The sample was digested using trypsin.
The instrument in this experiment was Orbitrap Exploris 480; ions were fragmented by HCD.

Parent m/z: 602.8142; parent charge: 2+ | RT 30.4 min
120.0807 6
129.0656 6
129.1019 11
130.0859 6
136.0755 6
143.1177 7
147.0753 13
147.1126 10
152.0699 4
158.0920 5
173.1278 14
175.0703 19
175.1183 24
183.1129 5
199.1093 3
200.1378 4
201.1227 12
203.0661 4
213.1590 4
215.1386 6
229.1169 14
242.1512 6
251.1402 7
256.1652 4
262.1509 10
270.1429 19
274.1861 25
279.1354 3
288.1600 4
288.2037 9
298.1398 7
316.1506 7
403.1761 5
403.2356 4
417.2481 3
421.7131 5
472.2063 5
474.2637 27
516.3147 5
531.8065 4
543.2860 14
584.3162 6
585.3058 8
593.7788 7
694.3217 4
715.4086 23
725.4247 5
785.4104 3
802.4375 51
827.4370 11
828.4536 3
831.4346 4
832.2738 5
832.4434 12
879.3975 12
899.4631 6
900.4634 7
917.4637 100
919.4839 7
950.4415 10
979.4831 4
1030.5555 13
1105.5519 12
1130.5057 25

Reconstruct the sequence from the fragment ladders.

Precursor m/z 602.8142, charge 2+, neutral mass 1203.614 Da.

The y ions, taken from the C-terminus, build up from water plus a proton (19.018):
y1 175.1183: +156.1005 = R
y2 274.1861: +99.0678 = V
y4 474.2637: +200.0776 = possibly A + E
y6 715.4086: +241.1449 = possibly L/I + Q
y7 802.4375: +87.0289 = S
y8 917.4637: +115.0262 = D
y9 1030.5555: +113.0918 = L/I
Final y -> MH+: 174.07 = a gap consistent with S + S

Starting from a proton (1.007), the b series reads from the N-terminus:
b2 175.0703: +174.0630 = a gap consistent with S + S
b4 403.1761: +228.1058 = possibly D + L/I, or E + V, or M + P, or N + N

So far the sequence reads {174.0630}LDS{241.1449}{200.0776}VR, with masses in place of the unread parts. L = Leu or Ile.

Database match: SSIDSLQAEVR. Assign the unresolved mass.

- SS: calculated 174.064, observed 174.0630
- LQ: calculated 241.143, observed 241.1449
- AE: calculated 200.080, observed 200.0776
The peptide's calculated mass is 1203.610 Da.

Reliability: 99%
Ions assigned: a2 (147.0753); y1-NH3 (158.0920); int. SI-CO (173.1278); b2 (175.0703); y1 (175.1183); int. SI-H2O (183.1129); int. SI (201.1227); int. DS (203.0661); int. ID (229.1169); int. LQ (242.1512); b3-H2O (270.1429); y2 (274.1861); int. SID-H2O (298.1398); int. SID (316.1506); b4 (403.1761); b5-H2O (472.2063); y4 (474.2637); y5-H2O (584.3162); y5-NH3 (585.3058); y6 (715.4086); y7-NH3 (785.4104); y7 (802.4375); y8-H2O (899.4631); y8-H2O iso1 (900.4634); y8 (917.4637); y9 (1030.5555)